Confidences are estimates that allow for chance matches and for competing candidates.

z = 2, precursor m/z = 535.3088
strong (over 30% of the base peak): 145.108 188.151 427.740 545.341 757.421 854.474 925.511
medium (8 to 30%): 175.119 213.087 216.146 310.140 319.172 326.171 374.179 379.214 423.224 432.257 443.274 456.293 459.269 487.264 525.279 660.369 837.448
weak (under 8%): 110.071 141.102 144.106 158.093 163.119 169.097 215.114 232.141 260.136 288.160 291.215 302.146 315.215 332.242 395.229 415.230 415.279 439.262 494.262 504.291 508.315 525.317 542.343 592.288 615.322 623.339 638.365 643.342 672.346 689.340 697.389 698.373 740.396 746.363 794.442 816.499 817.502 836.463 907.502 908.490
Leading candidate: [iTRAQ4plex]-APPDIISGR
Reliability: 99%
Alternative assignments: n/a
Modified residues: an iTRAQ 4-plex tag on the N-terminus; Chemical formula: C44[13C]3H80N13[15N]O14; Calculated mass: 1068.6049 Da; Mass error: -1.8 ppm; Explained intensity: 71%; Bonds covered: 8 of 8; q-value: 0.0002; From protein: Mitochondrial pyruvate carrier (Gm4984, A0ABJ3HKL2); Neutral mass: 1068.603 Da
Peak annotations:
mz,ion
175.119,y1
232.141,y2
319.172,y3
432.257,y4
545.341,y5
660.369,y6
757.421,y7
379.214,y7++
854.474,y8
427.740,y8++
216.146,b1
525.279,b4
638.365,b5
158.093,y1-NH3
215.114,y2-NH3
302.146,y3-NH3
415.230,y4-NH3
643.342,y6-NH3
740.396,y7-NH3
836.463,y8-H2O
837.448,y8-NH3
188.151,a1
213.087,internal-PD
310.140,internal-PPD
326.171,internal-PDI
423.224,internal-PPDI
623.339,internal-PPDIIS
145.108,cleaved tag

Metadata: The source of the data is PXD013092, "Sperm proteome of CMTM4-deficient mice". The biological source of the sample is Mus musculus. Conditions of this sample: material: sperm; itraq mix: Cmtm4 knockout and wild type. Protease for the digest: trypsin. MS instrument: Q Exactive.